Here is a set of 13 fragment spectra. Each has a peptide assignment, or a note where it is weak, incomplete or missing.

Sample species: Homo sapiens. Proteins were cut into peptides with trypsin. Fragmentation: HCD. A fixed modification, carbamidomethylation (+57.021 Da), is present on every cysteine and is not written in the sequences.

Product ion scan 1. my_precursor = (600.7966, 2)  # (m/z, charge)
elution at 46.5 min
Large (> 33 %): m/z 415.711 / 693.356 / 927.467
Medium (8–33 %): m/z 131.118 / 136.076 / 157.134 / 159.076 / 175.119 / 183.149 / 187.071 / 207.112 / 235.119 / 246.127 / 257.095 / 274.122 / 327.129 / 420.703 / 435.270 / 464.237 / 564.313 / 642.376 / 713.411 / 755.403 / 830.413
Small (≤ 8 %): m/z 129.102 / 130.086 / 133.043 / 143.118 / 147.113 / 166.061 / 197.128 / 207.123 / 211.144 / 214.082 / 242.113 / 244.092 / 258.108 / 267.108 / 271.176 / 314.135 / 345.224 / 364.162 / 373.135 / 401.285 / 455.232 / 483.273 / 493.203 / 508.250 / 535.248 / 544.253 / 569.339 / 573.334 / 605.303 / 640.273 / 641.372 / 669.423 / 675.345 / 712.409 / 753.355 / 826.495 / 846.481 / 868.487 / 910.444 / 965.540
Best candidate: LCPHEEFLR
ID confidence: confident, 99%
Matched intensity: 58%
Annotation: 133.043: imm C(cam) | 175.119: y1 | 207.123: int. PH-28 | 235.119: int. PH | 246.127: a2 | 267.108: int. HE | 271.176: y2-17 | 274.122: b2 | 364.162: int. PHE | 415.711: y6^2 | 435.270: y3 | 455.232: y7-18^2 | 464.237: y7^2 | 493.203: int. PHEE | 535.248: y8-18^2 | 544.253: y8^2 | 564.313: y4 | 640.273: int. PHEEF | 675.345: y5-18 | 693.356: y5 | 753.355: int. PHEEFL | 830.413: y6 | 910.444: y7-17 | 927.467: y7

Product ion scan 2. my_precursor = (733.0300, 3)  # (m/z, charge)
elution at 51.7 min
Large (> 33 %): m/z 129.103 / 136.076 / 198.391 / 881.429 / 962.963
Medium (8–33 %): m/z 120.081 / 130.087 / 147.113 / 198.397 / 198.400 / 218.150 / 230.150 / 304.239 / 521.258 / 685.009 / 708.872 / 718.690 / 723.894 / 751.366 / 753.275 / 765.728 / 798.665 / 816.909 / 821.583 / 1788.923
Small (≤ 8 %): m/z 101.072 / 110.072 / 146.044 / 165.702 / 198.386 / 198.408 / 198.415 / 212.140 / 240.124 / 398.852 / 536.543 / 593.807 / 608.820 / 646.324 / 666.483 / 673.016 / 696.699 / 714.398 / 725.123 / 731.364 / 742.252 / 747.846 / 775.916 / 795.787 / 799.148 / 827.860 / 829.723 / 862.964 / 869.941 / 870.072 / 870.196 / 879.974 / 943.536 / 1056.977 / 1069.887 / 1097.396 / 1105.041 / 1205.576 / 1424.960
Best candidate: (+43.01)-TKYETDAIQRTEELEEAK
ID confidence: probable, 90%
Matched intensity: 43%
Annotation: 101.072: imm Q | 129.103: y1-18 | 130.087: y1-17 | 136.076: imm Y | 147.113: y1 | 218.150: y2 | 685.009: y17^3 | 708.872: y12^2 | 816.909: y14^2 | 881.429: y15^2 | 962.963: y16^2

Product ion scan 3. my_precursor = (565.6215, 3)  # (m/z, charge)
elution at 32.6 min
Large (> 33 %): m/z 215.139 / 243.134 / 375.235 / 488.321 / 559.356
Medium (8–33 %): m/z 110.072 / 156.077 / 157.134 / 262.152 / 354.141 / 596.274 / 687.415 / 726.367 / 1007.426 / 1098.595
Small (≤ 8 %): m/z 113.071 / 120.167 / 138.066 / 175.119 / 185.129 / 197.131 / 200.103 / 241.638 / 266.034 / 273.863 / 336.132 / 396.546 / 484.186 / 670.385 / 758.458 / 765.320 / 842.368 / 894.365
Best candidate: LESEHPDQAQAILSR as its M+1 isotope
ID confidence: probable, 90%
Matched intensity: 87%
Annotation: 110.072: imm H | 157.134: int. AI-28 | 175.119: y1 | 185.129: int. AI | 200.103: int. QA | 215.139: a2 | 243.134: b2 | 262.152: y2 | 336.132: int. SEH-18 | 354.141: int. SEH | 375.235: y3 | 488.321: y4 | 559.356: y5 | 596.274: b5 | 670.385: y6-17 | 687.415: y6 | 726.367: y13^2 | 758.458: y7 | 1098.595: y10

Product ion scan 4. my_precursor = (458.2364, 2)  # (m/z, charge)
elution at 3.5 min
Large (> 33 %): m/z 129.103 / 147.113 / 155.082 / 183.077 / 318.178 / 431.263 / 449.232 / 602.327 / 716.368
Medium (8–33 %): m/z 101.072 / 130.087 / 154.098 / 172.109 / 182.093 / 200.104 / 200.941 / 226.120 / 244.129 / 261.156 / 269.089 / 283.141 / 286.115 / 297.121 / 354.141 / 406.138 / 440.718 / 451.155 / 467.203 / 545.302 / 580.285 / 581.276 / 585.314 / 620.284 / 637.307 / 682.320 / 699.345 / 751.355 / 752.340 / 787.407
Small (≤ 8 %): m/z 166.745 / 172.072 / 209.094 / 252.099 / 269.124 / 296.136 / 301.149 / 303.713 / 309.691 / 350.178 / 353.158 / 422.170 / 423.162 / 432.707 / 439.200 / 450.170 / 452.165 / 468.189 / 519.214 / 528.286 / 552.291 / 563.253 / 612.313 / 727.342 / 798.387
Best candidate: QANGNLGNK
ID confidence: confident, 99%
Matched intensity: 70%
Annotation: 101.072: a1 | 129.103: y1-18 | 130.087: y1-17 | 147.113: y1 | 172.072: int. NG | 172.109: a2 | 182.093: b2-18 | 183.077: b2-17 | 200.104: b2 | 244.129: y2-17 | 261.156: y2 | 286.115: int. NGN | 296.136: b3-18 | 297.121: b3-17 | 301.149: y3-17 | 318.178: y3 | 350.178: y7-17^2 | 353.158: b4-18 | 354.141: b4-17 | 431.263: y4 | 449.232: p-18^2 | 467.203: b5-18 | 468.189: b5-17 | 545.302: y5 | 580.285: b6-18 | 602.327: y6 | 637.307: b7-18 | 699.345: y7-17 | 716.368: y7 | 751.355: b8-18 | 752.340: b8-17 | 787.407: y8

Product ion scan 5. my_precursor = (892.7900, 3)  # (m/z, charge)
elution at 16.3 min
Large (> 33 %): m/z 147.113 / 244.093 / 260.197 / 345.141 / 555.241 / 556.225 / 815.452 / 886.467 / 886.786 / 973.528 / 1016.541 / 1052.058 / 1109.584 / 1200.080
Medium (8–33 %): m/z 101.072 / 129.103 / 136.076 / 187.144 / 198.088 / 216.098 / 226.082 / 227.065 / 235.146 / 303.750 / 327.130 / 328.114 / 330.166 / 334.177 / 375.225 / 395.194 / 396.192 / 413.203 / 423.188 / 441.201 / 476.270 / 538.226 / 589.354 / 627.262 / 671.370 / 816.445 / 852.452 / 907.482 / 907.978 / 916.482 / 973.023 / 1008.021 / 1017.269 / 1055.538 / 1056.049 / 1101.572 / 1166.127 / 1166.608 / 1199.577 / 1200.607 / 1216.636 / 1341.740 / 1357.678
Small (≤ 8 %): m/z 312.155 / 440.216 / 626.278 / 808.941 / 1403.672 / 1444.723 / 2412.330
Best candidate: QDTLDASLQSFQQERLPEITDLK as its M+1 isotope
ID confidence: probable, 90%
Matched intensity: 73%
Annotation: 101.072: a1 | 129.103: y1-18 | 147.113: y1 | 216.098: a2 | 226.082: b2-18 | 227.065: b2-17 | 244.093: b2 | 260.197: y2 | 312.155: int. DTL-18 | 327.130: b3-18 | 328.114: b3-17 | 330.166: int. DTL | 345.141: b3 | 375.225: y3 | 440.216: b4-18 | 441.201: b4-17 | 476.270: y4 | 555.241: b5-18 | 556.225: b5-17 | 589.354: y5 | 626.278: b6-18 | 627.262: b6-17 | 671.370: y11^2 | 808.941: y13^2 | 815.452: y7 | 852.452: y14^2 | 886.786: p-17^3 | 907.482: y15-18^2 | 907.978: y15-18^2 M+1 | 916.482: y15^2 | 973.023: y16^2 | 973.528: y16^2 M+1 | 1008.021: y17-17^2 | 1016.541: y17^2 | 1052.058: y18^2 | 1199.577: b21-18^2 | 1200.080: b21-17^2 | 1216.636: y21^2 | 1341.740: y11

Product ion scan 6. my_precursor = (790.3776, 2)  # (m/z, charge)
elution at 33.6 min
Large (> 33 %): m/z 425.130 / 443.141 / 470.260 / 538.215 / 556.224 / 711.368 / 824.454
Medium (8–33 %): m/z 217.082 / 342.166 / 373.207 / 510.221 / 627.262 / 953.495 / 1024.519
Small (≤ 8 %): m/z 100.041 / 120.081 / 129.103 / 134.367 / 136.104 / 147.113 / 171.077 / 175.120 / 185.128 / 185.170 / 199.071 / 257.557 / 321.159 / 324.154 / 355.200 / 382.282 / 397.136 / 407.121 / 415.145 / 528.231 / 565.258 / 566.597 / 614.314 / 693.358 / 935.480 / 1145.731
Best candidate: (-17.03)-QDDTLAELPGSPPEK
ID confidence: confident, 99%
Matched intensity: 85%
Annotation: 129.103: y1-18 | 147.113: y1 | 185.128: int. LA | 199.071: a2 | 217.082: int. DT | 324.154: int. PPE | 355.200: y3-18 | 373.207: y3 | 415.145: a4 | 425.130: b4-18 | 443.141: b4 | 470.260: y4 | 528.231: a5 | 538.215: b5-18 | 556.224: b5 | 565.258: int. PGSPPE | 614.314: y6 | 627.262: b6 | 693.358: y7-18 | 711.368: y7 | 824.454: y8 | 935.480: y9-18 | 953.495: y9 | 1024.519: y10

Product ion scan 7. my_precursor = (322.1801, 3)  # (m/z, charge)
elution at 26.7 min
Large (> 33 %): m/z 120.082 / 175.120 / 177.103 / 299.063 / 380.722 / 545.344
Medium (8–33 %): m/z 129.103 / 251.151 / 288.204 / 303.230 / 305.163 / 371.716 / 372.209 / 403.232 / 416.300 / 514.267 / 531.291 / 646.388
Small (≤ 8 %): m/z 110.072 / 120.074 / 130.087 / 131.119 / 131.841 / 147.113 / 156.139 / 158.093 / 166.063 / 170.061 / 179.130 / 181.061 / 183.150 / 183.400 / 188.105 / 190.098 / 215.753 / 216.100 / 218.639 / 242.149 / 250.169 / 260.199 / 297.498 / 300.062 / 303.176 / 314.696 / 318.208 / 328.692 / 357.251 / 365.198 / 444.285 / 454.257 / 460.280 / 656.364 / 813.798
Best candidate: GFNTEKIR
ID confidence: confident, 99%
Matched intensity: 59%
Annotation: 120.082: imm F | 158.093: y1-17 | 175.120: y1 | 177.103: a2 | 188.105: int. NT-28 | 216.100: int. NT | 288.204: y2 | 314.696: y5-18^2 | 371.716: y6-18^2 | 372.209: y6-17^2 | 380.722: y6^2 | 416.300: y3 | 454.257: y7^2 | 545.344: y4 | 646.388: y5

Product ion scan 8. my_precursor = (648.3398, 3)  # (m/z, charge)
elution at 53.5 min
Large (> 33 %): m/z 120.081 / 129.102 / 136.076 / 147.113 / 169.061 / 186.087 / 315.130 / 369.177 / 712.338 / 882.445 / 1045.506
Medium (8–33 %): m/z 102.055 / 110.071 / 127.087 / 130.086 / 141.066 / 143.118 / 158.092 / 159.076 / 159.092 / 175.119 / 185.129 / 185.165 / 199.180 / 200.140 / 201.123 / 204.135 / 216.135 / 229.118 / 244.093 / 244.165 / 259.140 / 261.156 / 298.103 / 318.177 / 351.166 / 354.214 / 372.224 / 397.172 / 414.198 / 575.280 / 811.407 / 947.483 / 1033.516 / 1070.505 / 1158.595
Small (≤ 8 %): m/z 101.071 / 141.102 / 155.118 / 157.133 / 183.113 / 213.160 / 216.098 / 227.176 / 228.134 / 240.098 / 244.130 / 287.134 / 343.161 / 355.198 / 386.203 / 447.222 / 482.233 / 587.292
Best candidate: ANEVISK(+43.01)LYAVHQEGNK
ID confidence: confident, 99%
Matched intensity: 72%
Annotation: 101.071: imm Q | 102.055: imm E | 110.071: imm H | 129.102: y1-18 | 130.086: y1-17 | 136.076: imm Y | 147.113: y1 | 158.092: a2 | 169.061: b2-17 | 183.113: int. IS-18 | 185.165: int. VI-28 | 186.087: b2 | 201.123: int. IS | 213.160: int. VI | 216.098: int. NE-28 | 229.118: int. EV | 244.093: int. NE | 244.130: y2-17 | 259.140: int. SK(+43.01) | 261.156: y2 | 287.134: a3 | 298.103: b3-17 | 315.130: b3 | 318.177: y3 | 343.161: int. NEV | 354.214: int. ISK(+43.01)-18 | 372.224: int. ISK(+43.01) | 386.203: a4 | 397.172: b4-17 | 414.198: b4 | 447.222: y4 | 575.280: y5 | 712.338: y6 | 811.407: y7 | 882.445: y8 | 1045.506: y9 | 1158.595: y10

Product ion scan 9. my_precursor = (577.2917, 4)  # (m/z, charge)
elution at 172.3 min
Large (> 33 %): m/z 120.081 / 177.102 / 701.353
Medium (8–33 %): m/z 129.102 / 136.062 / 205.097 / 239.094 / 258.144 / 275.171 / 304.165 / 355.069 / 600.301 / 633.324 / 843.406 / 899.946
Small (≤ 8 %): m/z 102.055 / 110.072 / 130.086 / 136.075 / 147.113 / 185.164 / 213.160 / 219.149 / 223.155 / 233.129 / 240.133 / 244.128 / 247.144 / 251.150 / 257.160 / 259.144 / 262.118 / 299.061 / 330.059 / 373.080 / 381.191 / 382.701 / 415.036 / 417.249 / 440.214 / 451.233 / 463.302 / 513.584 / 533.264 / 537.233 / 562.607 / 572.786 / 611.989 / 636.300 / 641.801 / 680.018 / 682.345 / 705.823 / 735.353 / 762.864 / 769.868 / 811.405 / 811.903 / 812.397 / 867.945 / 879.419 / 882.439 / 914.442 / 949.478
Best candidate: GFGFVLFKESESVDKVM(+15.99)DQK
ID confidence: confident, 99%
Matched intensity: 82%
Annotation: 102.055: imm E | 120.081: imm F | 129.102: y1-18 | 130.086: y1-17 | 147.113: y1 | 177.102: a2 | 185.164: int. VL-28 | 205.097: b2 | 213.160: int. VL | 219.149: int. FV-28 | 244.128: int. DK | 247.144: int. FV | 257.160: y2-18 | 258.144: y2-17 | 262.118: b3 | 275.171: y2 | 304.165: int. GFV | 382.701: y6^2 | 417.249: int. GFVL | 440.214: y7^2 | 451.233: int. FGFV | 513.584: y13^3 | 533.264: y9^2 | 537.233: y4 | 562.607: y14^3 | 572.786: p-18^4 | 600.301: y15^3 | 633.324: y16^3 | 636.300: y5 | 682.345: y17^3 | 701.353: y18^3 | 705.823: y12^2 | 762.864: b14-18^2 | 769.868: y13^2 | 811.405: y14-64^2 | 811.903: y14-64^2 M+1 | 843.406: y14^2 | 867.945: y15-64^2 | 879.419: y7 | 899.946: y15^2 | 949.478: y16^2

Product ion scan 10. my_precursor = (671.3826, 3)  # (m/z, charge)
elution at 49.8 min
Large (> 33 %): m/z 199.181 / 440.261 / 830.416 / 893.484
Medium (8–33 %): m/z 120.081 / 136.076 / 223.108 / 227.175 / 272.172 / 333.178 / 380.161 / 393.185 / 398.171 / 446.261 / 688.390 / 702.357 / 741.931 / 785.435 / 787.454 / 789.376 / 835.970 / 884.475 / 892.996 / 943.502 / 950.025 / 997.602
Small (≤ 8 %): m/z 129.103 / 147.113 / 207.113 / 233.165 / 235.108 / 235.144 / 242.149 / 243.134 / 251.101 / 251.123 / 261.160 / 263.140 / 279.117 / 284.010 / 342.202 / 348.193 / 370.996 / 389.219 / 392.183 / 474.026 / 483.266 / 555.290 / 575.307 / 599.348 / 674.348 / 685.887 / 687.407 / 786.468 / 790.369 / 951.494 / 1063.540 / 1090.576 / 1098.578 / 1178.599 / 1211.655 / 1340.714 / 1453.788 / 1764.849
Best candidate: IIDTSLTRDPLVIELGQ(+0.98)K
ID confidence: confident, 99%
Matched intensity: 44%
Annotation: 129.103: y1-18 | 147.113: y1 | 199.181: a2 | 227.175: b2 | 243.134: int. IE | 333.178: y3 | 342.202: b3 | 446.261: y4 | 575.307: y5 | 688.390: y6 | 741.931: y13^2 | 787.454: y7 | 835.970: y15^2 | 884.475: y16-18^2 | 893.484: y16^2 | 950.025: y17^2 | 997.602: y9

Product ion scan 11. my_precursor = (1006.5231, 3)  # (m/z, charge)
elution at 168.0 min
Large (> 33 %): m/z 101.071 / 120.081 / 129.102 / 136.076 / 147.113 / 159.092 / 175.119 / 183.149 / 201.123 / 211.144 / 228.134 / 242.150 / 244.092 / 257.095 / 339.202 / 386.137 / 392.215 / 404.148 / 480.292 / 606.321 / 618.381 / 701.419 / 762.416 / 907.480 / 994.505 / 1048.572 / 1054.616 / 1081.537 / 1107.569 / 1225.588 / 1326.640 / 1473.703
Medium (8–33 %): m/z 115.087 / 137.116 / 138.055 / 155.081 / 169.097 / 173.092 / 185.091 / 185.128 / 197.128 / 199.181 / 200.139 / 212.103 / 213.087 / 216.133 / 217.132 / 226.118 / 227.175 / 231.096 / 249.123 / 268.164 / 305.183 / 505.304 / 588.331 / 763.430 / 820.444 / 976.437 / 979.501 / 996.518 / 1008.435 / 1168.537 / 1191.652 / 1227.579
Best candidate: SKSATLLYDQPLQVFTGSSSSSDLISGTK
ID confidence: confident, 99%
Matched intensity: 45%
Annotation: 101.071: imm Q | 120.081: imm F | 129.102: y1-18 | 136.076: imm Y | 147.113: y1 | 216.133: b2 | 305.183: y3 | 339.202: int. QPL | 392.215: y4 | 505.304: y5 | 588.331: b6 | 618.381: y6 | 701.419: b7 | 820.444: y8 | 907.480: y9 | 979.501: b9 | 994.505: y10 | 1081.537: y11 | 1107.569: b10 | 1225.588: y13 | 1326.640: y14 | 1473.703: y15

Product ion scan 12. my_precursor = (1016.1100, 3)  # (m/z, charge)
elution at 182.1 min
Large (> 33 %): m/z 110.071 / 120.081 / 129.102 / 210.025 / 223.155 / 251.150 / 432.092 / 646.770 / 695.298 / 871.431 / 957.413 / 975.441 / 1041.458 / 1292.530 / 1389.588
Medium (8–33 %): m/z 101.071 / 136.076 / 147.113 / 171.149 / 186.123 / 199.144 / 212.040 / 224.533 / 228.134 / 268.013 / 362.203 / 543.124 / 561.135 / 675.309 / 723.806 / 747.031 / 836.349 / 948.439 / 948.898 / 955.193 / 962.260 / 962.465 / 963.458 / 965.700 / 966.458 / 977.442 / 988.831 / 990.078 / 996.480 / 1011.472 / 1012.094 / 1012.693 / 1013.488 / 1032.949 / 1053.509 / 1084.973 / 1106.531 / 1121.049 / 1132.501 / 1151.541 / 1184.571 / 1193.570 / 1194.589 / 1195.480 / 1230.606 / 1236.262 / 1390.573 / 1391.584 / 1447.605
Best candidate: GAINMGDAFSPAPAGNQGPPPMMGMNMNNR as its M+1 isotope
ID confidence: likely, 75%
Close rivals: GAIN(+0.98)MGDAFSPAPAGNQGPPPMMGMNMNNR [unlikely, 15%]
A deamidated peptide is hard to tell from a heavier isotope of the unmodified one.
Annotation (top candidate): 101.071: a2 | 120.081: imm F | 646.770: y11^2 | 695.298: y12^2 | 723.806: y13^2 | 836.349: y7 | 948.898: y18-17^2 | 957.413: y18^2 | 1032.949: y20-17^2 | 1041.458: y20^2 | 1084.973: y21^2 | 1132.501: b12 | 1195.480: y10 | 1292.530: y11 | 1389.588: y12

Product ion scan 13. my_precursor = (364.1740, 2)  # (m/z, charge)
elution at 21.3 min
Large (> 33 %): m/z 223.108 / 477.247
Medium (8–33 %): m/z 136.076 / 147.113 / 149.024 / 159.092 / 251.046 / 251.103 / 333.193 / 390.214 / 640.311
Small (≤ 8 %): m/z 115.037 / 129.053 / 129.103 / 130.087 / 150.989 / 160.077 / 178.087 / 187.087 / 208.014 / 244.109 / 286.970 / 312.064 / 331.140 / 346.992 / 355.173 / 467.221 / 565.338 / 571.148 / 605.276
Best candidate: SYSGWK
ID confidence: confident, 99%
Matched intensity: 84%
Annotation: 129.103: y1-18 | 130.087: y1-17 | 136.076: imm Y | 147.113: y1 | 159.092: imm W | 223.108: a2 | 244.109: int. GW | 251.103: b2 | 331.140: int. SGW | 333.193: y2 | 355.173: p-18^2 | 390.214: y3 | 477.247: y4 | 640.311: y5